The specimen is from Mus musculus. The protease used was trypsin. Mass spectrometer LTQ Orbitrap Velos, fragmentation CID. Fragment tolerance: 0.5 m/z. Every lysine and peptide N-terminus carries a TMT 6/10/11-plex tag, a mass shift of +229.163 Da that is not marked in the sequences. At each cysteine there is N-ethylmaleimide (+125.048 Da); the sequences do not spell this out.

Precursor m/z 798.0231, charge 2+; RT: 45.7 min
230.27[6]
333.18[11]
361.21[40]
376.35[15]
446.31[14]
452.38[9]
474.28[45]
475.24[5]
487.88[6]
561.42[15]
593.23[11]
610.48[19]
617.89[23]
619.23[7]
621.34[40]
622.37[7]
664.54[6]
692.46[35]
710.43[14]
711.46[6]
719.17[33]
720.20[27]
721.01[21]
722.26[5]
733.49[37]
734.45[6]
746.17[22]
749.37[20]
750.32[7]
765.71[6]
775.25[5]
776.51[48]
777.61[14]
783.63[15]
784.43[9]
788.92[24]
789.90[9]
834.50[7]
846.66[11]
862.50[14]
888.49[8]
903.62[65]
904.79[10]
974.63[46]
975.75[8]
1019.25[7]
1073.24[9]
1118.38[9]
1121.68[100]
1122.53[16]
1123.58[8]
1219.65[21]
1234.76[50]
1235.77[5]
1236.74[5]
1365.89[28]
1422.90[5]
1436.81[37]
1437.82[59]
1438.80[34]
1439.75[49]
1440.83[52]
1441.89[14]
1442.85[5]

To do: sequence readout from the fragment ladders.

Given a precursor m/z of 798.0231 and a charge of 2+, the neutral mass equals 1594.032 Da.

y fragments, read from the C-terminus, starting with one water and one proton (19.018):
y1 376.35: +357.33 = K(+229.16)
y2 733.49: +357.14 = K(+229.16)
y3 846.66: +113.17 = L/I
y4 903.62: +56.96 = G
y5 974.63: +71.01 = A
y6 1121.68: +147.05 = F
y7 1234.76: +113.08 = L/I
Last y ion to whole peptide (MH+): 360.28 = M with the terminal +229.16

In the b series, reading runs from the N-terminus and begins at a proton (1.007):
b1 361.21: +360.20 = M with the terminal +229.16
b2 474.28: +113.07 = L/I
b3 621.34: +147.06 = F
b4 692.46: +71.12 = A
b5 749.37: +56.91 = G
b6 862.50: +113.13 = L/I
b7 1219.65: +357.15 = K(+229.16)
End of the b ladder to MH+ - H2O: 357.38 = K(+229.16)

So the match is MIFAGIKK, and its mass works out to 1594.025 Da. The ladders do not distinguish L from I.

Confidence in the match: 99%
Identified fragments:
  376.35 y1
  733.49 y2
  846.66 y3
  903.62 y4
  452.38 y4 2+
  974.63 y5
  487.88 y5 2+
  1121.68 y6
  561.42 y6 2+
  1234.76 y7
  617.89 y7 2+
  361.21 b1
  474.28 b2
  621.34 b3
  692.46 b4
  749.37 b5
  862.50 b6
  1219.65 b7
  610.48 b7 2+
  333.18 a1
  446.31 a2
  593.23 a3
  834.50 a6
  788.92 parent-H2O 2+
  475.24 b2 isotope
  622.37 b3 isotope
  734.45 y2 isotope
  750.32 b5 isotope
  904.79 y4 isotope
  975.75 y5 isotope
  1122.53 y6 isotope
  1235.77 y7 isotope